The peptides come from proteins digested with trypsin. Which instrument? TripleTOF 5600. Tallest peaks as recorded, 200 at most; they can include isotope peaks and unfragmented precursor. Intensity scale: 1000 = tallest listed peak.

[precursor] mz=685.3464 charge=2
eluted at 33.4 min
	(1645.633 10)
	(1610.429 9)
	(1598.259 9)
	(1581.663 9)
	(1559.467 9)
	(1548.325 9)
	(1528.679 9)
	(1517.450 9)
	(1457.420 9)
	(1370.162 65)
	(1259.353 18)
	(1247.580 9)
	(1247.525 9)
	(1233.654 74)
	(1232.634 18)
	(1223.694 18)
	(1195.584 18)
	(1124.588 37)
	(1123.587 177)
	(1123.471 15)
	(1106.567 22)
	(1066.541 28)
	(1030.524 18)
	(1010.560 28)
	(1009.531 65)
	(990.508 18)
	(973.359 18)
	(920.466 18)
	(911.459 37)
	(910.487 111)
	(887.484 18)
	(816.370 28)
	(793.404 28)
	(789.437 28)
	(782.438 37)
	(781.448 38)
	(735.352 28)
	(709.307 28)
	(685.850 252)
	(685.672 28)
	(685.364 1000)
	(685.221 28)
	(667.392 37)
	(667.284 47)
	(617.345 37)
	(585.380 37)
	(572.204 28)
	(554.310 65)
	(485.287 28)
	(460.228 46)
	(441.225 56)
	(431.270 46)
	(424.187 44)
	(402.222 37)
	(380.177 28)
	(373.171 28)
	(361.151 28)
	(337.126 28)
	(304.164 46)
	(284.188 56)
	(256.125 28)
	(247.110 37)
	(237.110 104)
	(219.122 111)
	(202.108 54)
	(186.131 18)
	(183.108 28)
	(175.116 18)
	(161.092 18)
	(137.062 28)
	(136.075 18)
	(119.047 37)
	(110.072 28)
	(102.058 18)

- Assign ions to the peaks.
  imm H	110.072
y1	175.116
b2	247.110
y2	304.164
b3	361.151
y3-NH3	424.187
y3	441.225
b4	460.228
y4	554.310
y5	667.392
y6	781.448
y7	910.487
b8-H2O	911.459
y8	1009.531
b9	1066.541
y9-NH3	1106.567
y9	1123.587
y9 13C	1124.588
b10	1195.584

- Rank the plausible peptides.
    M(+15.99)VNVENLIHER, secure, 99%